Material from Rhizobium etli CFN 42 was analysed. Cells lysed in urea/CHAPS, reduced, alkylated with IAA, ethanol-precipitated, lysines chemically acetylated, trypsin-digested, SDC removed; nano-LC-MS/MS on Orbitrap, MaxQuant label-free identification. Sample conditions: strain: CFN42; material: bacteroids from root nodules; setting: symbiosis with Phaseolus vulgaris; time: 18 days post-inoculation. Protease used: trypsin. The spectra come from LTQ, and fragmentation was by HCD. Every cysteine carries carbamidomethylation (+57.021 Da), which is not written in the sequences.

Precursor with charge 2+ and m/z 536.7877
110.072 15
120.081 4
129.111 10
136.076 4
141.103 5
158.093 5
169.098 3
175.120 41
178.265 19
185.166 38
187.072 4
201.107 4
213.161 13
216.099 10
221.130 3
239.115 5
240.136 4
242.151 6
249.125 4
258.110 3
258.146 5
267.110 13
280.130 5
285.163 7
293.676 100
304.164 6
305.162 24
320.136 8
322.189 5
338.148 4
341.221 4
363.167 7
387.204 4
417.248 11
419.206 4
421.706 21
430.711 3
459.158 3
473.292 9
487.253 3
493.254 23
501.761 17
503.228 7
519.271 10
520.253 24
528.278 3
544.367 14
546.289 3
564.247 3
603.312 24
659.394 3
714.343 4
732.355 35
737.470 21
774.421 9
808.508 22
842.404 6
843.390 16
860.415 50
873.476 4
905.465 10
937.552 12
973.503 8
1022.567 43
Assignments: y1 +R = 175.120; y2 +E = 304.164; y3 +L = 417.248; y4 +E = 546.289; y5 +G = 603.312; y6 +E = 732.355; y7 +Q = 860.415; y7^2 = 430.711; y8 +L = 973.503; y8^2 = 487.253; b2 +VL = 213.161; b3 +Q = 341.221; y1-NH3 = 158.093; y6-H2O = 714.343; y7-H2O = 842.404; y7-NH3 = 843.390; y7-H2O^2 = 421.706; a2 = 185.166; p-NH3^2 = 528.278
Candidates:
1. VLQEGELER (near certain, 99%)
Modified residues: none | Calculated monoisotopic mass: 1071.5560 Da | Precursor mass error: +4.5 ppm | Cleavages seen: 8 of 8 | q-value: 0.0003 | Organism: Rhizobium etli | Precursor neutral mass: 1071.561 Da | Residues whose order the peaks leave open: none